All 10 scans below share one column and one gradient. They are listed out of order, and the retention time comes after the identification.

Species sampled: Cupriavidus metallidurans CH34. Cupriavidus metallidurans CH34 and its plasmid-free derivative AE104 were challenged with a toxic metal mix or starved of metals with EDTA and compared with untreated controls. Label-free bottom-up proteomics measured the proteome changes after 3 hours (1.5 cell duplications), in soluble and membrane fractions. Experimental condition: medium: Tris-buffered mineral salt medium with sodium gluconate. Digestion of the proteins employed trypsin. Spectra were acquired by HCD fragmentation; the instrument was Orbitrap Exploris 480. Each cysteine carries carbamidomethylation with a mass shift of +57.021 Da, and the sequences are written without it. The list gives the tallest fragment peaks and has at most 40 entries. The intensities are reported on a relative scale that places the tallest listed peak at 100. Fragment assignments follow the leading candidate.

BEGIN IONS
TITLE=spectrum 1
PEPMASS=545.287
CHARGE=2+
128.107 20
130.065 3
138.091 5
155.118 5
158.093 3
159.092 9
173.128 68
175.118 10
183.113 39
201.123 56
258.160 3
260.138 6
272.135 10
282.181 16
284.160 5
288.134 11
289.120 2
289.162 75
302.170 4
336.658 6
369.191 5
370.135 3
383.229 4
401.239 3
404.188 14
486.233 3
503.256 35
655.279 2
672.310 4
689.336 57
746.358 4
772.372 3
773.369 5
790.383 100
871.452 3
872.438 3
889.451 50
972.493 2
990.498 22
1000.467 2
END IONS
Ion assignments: 175.118 y1 +R; 289.162 y2 +N; 404.188 y3 +D; 503.256 y4 +V; 689.336 y5 +W; 790.383 y6 +T; 889.451 y7 +V; 990.498 y8 +T; 201.123 b2 +VT; 401.239 b4 +VT; 158.093 y1-NH3; 272.135 y2-NH3; 486.233 y4-NH3; 672.310 y5-NH3; 336.658 y5-NH3++; 772.372 y6-H2O; 972.493 y8-H2O; 183.113 b2-H2O; 282.181 b3-H2O; 383.229 b4-H2O; 173.128 a2; 260.138 internal TW-CO; 284.160 internal TVT-H2O; 288.134 internal TW; 302.170 internal TVT; 159.092 Imm-W
Proposed peptide: VTVTWVDNR [99%]
Elution time: 55.0 minutes

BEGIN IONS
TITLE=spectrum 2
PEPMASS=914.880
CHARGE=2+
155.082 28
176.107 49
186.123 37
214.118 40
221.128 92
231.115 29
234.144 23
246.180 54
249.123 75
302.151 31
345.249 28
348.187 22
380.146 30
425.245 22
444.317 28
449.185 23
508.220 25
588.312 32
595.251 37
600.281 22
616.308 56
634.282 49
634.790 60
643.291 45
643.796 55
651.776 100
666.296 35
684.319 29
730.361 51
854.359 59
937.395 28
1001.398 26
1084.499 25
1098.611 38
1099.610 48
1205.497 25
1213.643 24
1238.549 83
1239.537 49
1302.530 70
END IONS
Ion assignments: 234.144 y2 +SK; 348.187 y3 +N; 508.220 y4 +C; 595.251 y5 +S; 666.296 y6 +A; 854.359 y8 +ST; 1001.398 y9 +M[+15.9949]; 1205.497 y11 +GF; 1302.530 y12 +P; 651.776 y12++; 249.123 b2 +FT; 1238.549 y12-CH4SO; 231.115 b2-H2O; 221.128 a2; 302.151 internal PGF; 380.146 internal TYD; 449.185 internal PGFM[+15.9949]
Proposed peptide: FTYDPGFM[+15.9949]STASCNSK [99%]
Elution time: 58.5 minutes

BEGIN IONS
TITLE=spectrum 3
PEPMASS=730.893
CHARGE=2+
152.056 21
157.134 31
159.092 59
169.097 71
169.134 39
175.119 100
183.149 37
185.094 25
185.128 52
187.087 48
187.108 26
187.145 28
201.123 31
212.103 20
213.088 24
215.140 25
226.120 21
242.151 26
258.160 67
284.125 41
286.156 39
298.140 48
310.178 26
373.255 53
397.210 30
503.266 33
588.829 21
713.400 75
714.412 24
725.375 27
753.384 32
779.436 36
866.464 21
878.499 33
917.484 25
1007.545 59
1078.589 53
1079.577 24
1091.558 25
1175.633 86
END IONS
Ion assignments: 310.178 y2 +YK; 779.436 y6; 878.499 y7 +V; 1007.545 y8 +E; 1078.589 y9 +A; 1175.633 y10 +P; 286.156 b2 +VW; 258.160 a2; 298.140 internal PAE; 397.210 internal PAEV; 159.092 Imm-W
Proposed peptide: VWPAEVENLLYK [99%]
Elution time: 120.2 minutes

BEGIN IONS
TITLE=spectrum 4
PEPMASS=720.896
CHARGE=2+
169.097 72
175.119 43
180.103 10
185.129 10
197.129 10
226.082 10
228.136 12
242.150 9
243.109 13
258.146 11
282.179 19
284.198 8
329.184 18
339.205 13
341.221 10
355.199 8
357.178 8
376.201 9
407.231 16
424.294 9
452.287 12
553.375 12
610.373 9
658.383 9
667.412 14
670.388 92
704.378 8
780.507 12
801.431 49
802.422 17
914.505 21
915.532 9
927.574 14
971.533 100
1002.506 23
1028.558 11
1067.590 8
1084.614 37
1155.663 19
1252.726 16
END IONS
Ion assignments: 175.119 y1 +R; 670.388 y6; 801.431 y7 +M; 914.505 y8 +L; 971.533 y9 +G; 1084.614 y10 +L; 1155.663 y11 +A; 1252.726 y12 +P; 357.178 b4; 1067.590 y10-NH3; 258.146 a3; 329.184 a4; 169.097 internal PA; 185.129 internal AL; 242.150 internal ALG; 282.179 internal PAL; 284.198 internal LGL; 339.205 internal PALG; 452.287 internal PALGL
Proposed peptide: STPALGLMPGEVIR [99%]
Elution time: 101.5 minutes

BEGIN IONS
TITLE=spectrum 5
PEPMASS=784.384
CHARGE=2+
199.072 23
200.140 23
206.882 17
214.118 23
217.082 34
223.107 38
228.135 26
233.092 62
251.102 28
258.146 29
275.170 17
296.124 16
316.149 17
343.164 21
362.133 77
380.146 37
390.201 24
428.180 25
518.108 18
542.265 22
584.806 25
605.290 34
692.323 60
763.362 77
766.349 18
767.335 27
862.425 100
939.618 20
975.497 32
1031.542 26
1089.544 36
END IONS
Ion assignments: 275.170 y2 +QK; 390.201 y3 +D; 605.290 y5 +SQ; 692.323 y6 +S; 763.362 y7 +A; 862.425 y8 +V; 975.497 y9 +I; 1089.544 y10 +N; 251.102 b2 +YS; 380.146 b3 +E; 258.146 y2-NH3; 233.092 b2-H2O; 362.133 b3-H2O; 223.107 a2; 199.072 internal SE-H2O; 200.140 internal NI-CO; 214.118 internal VN; 217.082 internal SE; 228.135 internal NI; 316.149 internal SEV; 343.164 internal EVN
Proposed peptide: YSEVNIVASSQDQK [99%]
Elution time: 47.1 minutes

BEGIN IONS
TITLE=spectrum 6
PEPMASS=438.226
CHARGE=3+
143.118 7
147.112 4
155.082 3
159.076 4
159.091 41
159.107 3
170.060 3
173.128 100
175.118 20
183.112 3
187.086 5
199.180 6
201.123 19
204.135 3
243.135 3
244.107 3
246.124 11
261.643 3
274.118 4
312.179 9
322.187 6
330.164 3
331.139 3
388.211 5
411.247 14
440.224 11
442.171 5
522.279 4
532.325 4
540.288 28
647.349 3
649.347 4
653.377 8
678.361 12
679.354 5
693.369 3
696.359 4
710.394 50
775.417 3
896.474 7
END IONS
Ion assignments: 175.118 y1 +R; 312.179 y2 +H; 411.247 y3 +V; 540.288 y4 +E; 653.377 y5 +I; 710.394 y6 +G; 896.474 y7 +W; 201.123 b2 +SL; 330.164 b3 +E; 522.279 y4-H2O; 261.643 y4-H2O++; 693.369 y6-NH3; 440.224 y7-NH3++; 183.112 b2-H2O; 173.128 a2; 243.135 internal LE; 244.107 internal WG; 246.124 internal SW-CO; 274.118 internal SW; 331.139 internal SWG; 159.091 Imm-W
Proposed peptide: SLESWGIEVHR [99%]
Elution time: 68.3 minutes

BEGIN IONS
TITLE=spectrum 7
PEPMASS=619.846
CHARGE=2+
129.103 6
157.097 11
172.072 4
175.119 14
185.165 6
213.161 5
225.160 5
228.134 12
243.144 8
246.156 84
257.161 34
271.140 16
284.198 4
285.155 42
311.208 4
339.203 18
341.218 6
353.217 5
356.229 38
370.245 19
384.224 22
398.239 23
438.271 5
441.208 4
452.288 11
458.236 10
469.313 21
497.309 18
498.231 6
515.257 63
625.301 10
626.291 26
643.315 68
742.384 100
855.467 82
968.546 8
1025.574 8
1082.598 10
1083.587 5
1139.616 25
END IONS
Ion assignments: 175.119 y1 +R; 246.156 y2 +A; 458.236 y4 +PD; 515.257 y5 +G; 643.315 y6 +Q; 742.384 y7 +V; 855.467 y8 +L; 968.546 y9 +L; 1025.574 y10 +G; 1082.598 y11 +G; 1139.616 y12 +G; 157.097 b2 +VG; 271.140 b4 +GG; 384.224 b5 +L; 497.309 b6 +L; 441.208 y4-NH3; 498.231 y5-NH3; 625.301 y6-H2O; 626.291 y6-NH3; 129.103 a2; 243.144 a4; 356.229 a5; 469.313 a6; 172.072 internal GGG; 185.165 internal LV-CO; 213.161 internal LV; 228.134 internal VQ; 284.198 internal GLL; 285.155 internal VQG; 341.218 internal LVQ; 398.239 internal LVQG
Proposed peptide: VGGGLLVQGPDAR [99%]
Elution time: 58.4 minutes

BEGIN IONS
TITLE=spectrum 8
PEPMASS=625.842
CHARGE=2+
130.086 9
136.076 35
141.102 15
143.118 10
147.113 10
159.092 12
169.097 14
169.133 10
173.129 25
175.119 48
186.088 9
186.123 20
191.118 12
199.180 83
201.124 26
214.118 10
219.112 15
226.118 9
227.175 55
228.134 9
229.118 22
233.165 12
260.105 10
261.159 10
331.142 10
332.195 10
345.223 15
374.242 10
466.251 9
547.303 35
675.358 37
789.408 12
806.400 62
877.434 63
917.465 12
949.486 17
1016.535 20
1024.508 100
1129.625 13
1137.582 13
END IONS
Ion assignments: 175.119 y1 +R; 345.223 y3 +GL; 547.303 y5 +AM; 675.358 y6 +Q; 806.400 y7 +M; 877.434 y8 +A; 1024.508 y9 +F; 1137.582 y10 +L; 227.175 b2 +IL; 374.242 b3 +F; 199.180 a2; 191.118 internal FA-CO; 219.112 internal FA; 233.165 internal LF-CO; 260.105 internal MQ; 261.159 internal LF; 331.142 internal AMQ; 332.195 internal LFA
Proposed peptide: ILFAMQAMGLR [99%]
Elution time: 119.2 minutes

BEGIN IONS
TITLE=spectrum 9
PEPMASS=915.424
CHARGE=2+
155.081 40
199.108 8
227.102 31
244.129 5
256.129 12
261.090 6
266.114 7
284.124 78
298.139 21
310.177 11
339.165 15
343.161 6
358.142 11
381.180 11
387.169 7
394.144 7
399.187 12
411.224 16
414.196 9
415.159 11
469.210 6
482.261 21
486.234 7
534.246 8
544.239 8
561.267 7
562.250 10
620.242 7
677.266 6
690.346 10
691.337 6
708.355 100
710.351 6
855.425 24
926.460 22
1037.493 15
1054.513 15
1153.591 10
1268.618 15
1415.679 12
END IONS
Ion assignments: 310.177 y2 +YK; 411.224 y3 +T; 482.261 y4 +A; 708.355 y6 +PE; 855.425 y7 +F; 926.460 y8 +A; 1054.513 y9 +Q; 1153.591 y10 +V; 1268.618 y11 +D; 1415.679 y12 +F; 155.081 b2 +GP; 284.124 b3 +E; 415.159 b4 +M; 677.266 b6 +FD; 690.346 y6-H2O; 691.337 y6-NH3; 1037.493 y9-NH3; 266.114 b3-H2O; 256.129 a3; 387.169 a4; 199.108 internal PE-CO; 227.102 internal PE; 261.090 internal EM; 298.139 internal PEA; 343.161 internal DVQ; 358.142 internal PEM; 394.144 internal MFD; 399.187 internal PEAT; 414.196 internal DVQA; 562.250 internal PEATY; 620.242 internal PEMFD
Proposed peptide: GPEMFDVQAFPEATYK [99%]
Elution time: 107.7 minutes

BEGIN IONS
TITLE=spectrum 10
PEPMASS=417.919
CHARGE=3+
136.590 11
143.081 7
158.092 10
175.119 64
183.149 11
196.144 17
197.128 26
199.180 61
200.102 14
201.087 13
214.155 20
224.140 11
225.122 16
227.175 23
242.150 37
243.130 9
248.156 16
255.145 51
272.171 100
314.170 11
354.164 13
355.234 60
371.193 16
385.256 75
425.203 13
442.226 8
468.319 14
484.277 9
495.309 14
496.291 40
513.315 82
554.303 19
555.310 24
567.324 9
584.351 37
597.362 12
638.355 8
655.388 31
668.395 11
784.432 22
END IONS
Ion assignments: 175.119 y1 +R; 272.171 y2 +P; 136.590 y2++; 385.256 y3 +L; 513.315 y4 +Q; 584.351 y5 +A; 655.388 y6 +A; 784.432 y7 +E; 227.175 b2 +LI; 355.234 b3 +Q; 468.319 b4 +L; 597.362 b5 +E; 668.395 b6 +A; 158.092 y1-NH3; 255.145 y2-NH3; 496.291 y4-NH3; 567.324 y5-NH3; 638.355 y6-NH3; 199.180 a2; 143.081 internal AA; 200.102 internal AQ; 201.087 internal EA; 214.155 internal IQ-CO; 242.150 internal IQ; 314.170 internal LEA; 371.193 internal QLE; 442.226 internal QLEA; 484.277 internal IQLE
Proposed peptide: LIQLEAAQLPR [99%]
Elution time: 85.2 minutes